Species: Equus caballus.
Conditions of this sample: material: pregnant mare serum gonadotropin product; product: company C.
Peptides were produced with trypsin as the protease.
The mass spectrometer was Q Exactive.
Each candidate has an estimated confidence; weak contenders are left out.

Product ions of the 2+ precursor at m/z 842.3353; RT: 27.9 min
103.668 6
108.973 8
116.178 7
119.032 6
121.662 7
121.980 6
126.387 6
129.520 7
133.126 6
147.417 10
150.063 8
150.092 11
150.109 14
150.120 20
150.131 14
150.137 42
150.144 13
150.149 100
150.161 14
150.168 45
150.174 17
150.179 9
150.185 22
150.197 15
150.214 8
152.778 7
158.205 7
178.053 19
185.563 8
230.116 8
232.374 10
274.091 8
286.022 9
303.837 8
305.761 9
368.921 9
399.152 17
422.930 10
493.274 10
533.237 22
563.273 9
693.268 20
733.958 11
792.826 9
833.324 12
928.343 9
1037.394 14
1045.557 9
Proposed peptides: {"PDGEFTTQDC[+57.0215]PEC[+57.0215]K": "80%"}
Peak annotations: 399.15 b4 | 533.24 y4 | 693.27 y5 | 833.32 p-H2O++ | 1037.39 y8